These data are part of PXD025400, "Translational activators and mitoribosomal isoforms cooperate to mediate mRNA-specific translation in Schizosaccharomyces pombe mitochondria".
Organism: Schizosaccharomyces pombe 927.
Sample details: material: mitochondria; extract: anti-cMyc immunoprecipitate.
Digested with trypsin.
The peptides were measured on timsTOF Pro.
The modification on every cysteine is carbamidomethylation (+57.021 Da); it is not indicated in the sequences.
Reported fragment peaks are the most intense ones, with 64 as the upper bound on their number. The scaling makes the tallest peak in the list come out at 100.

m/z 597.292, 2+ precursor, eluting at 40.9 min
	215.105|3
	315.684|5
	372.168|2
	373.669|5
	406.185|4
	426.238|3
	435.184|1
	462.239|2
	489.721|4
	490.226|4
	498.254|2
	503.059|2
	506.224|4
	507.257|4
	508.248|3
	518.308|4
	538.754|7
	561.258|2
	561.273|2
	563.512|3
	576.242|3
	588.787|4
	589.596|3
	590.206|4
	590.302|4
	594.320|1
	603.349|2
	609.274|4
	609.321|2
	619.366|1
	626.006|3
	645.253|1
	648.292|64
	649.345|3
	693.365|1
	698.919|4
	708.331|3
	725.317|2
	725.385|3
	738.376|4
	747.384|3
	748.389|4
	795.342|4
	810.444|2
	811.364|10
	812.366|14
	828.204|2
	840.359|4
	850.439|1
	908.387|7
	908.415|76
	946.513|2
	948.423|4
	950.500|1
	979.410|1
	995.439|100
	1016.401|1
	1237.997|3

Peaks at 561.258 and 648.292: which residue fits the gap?
The gap amounts to 87.034; the matching residue is serine (S) at residue mass 87.032.

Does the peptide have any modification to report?
Negative.

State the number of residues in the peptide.
11 residues in total.

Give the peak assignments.
m/z 995.439: y9
m/z 908.415: y8
m/z 648.292: y6
m/z 811.364: y7
m/z 538.754: y10-H2O^2+
m/z 406.185: y7^2+
m/z 588.787: prec-NH3^2+
m/z 948.423: b9
m/z 489.721: y9-NH3^2+
m/z 490.226: y4
m/z 561.258: y5
m/z 435.184: internal SPYS

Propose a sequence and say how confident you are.
VVSPYSAEDAR
ID confidence: 99%

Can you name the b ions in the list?
b9.

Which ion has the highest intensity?
The peak at m/z 995.439 belongs to y9, i.e. the last 9 residues (SPYSAEDAR), charge 1+.

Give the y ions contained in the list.
y4, y5, y6, y7, y8 and y9.